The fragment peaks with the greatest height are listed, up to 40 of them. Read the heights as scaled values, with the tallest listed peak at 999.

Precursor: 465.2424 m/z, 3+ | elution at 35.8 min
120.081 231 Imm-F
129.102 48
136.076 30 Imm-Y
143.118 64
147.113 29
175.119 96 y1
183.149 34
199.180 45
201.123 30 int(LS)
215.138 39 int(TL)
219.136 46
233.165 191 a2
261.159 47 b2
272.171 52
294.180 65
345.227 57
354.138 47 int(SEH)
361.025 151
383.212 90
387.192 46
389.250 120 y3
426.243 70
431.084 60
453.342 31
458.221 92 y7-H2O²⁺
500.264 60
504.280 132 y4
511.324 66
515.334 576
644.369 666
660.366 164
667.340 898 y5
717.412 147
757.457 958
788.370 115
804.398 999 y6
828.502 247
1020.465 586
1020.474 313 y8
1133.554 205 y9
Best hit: FLLSEHYDTLR
Match probability: 99%
Molecular formula: C64H96N16O19
Calculated monoisotopic mass: 1392.7038 Da
Explained intensity: 44%

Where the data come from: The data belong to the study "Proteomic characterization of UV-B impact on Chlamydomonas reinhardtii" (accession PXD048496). The sample originates from Chlamydomonas reinhardtii. The sample: material: cells, membrane-enriched pellet; treatment: control (UV-B blocked); time: 16 h; medium: High Salt Medium. Protein cleavage by trypsin. Note that the instrument was Q Exactive HF.